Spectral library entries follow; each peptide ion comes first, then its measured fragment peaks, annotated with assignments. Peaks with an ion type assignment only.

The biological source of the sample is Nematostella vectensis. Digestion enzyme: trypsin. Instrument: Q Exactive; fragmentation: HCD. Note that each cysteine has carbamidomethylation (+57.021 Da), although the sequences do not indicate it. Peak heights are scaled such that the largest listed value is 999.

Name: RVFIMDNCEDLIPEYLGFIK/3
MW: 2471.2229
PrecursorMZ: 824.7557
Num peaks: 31
199.108 55 internal PE-CO
227.103 112 internal PE
256.177 42 b2
260.198 28 y2
390.167 92 internal PEY
403.246 76 b3
405.109 68 internal CED
438.726 31 b7^2+
464.289 99 y4
483.770 296 y8^2+
503.253 36 internal IPEY
516.331 199 b4
518.742 40 b8^2+
519.153 38 internal DNCE
560.272 29 internal PEYLG
577.373 52 y5
632.264 35 b10-NH3^2+
640.777 117 b10^2+
647.373 162 b5
707.342 126 internal PEYLGF
740.436 117 y6
762.401 110 b6
869.481 57 y7
876.445 77 b7
966.533 999 y8
1079.619 80 y9
1280.545 410 b10
1307.739 29 y11
1393.630 259 b11
1478.714 46 a12
1506.716 107 b12
Est. probability: 99%